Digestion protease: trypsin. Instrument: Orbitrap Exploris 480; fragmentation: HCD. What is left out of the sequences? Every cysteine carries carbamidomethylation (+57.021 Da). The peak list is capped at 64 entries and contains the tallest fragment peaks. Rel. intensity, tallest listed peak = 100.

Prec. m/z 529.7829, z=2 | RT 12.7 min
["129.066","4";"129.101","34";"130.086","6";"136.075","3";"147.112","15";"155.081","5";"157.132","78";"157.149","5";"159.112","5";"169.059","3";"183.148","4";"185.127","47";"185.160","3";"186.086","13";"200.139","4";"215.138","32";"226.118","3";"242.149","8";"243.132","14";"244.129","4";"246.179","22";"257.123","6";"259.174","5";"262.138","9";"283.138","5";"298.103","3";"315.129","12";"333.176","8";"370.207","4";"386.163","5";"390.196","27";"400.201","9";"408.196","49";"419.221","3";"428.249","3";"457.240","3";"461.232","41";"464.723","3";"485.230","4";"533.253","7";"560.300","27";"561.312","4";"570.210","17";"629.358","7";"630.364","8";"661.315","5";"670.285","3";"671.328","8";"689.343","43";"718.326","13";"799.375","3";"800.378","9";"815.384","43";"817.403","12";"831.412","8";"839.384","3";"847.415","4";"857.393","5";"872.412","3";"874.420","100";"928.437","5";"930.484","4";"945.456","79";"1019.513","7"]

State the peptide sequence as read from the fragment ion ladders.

The 2+ precursor ion, m/z 529.7829, has neutral mass 1057.551 Da.

From the C-terminus, the y series, with water plus one proton (19.018) as its origin:
y1 147.112: +128.094 = K
y2 262.138: +115.026 = D
y3 333.176: +71.038 = A
y4 390.196: +57.020 = G
y5 461.232: +71.036 = A
y6 560.300: +99.068 = V
y7 689.343: +129.043 = E
y8 817.403: +128.060 = Q
y9 874.420: +57.017 = G
y10 945.456: +71.036 = A
Spacing between the final y ion and MH+: 113.10 = L/I

Starting from a proton (1.007), the b series reads from the N-terminus:
b2 185.127: +184.120 = maybe A + L/I; order not shown
b3 242.149: +57.022 = G
b4 370.207: +128.058 = Q

The peptide matched here is IAGQEVAGADK; its mass is calculated as 1057.540 Da. Note that the steps do not separate L from I.

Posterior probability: 0.90
What each peak is: y1 +K = 147.112, y2 +D = 262.138, y3 +A = 333.176, y4 +G = 390.196, y5 +A = 461.232, y6 +V = 560.300, y7 +E = 689.343, y8 +Q = 817.403, y9 +G = 874.420, y10 +A = 945.456, b2 +IA = 185.127, b3 +G = 242.149, b4 +Q = 370.207, y1-H2O = 129.101, y1-NH3 = 130.086, y2-H2O = 244.129, y7-H2O = 671.328, y8-NH3 = 800.378, y8-H2O^2 = 400.201, y9-NH3 = 857.393, y10-NH3 = 928.437, y10-NH3^2 = 464.723, a2 = 157.132, internal AG = 129.066, internal GQ = 186.086, internal AGQ = 257.123, internal GQE = 315.129, internal AGQE = 386.163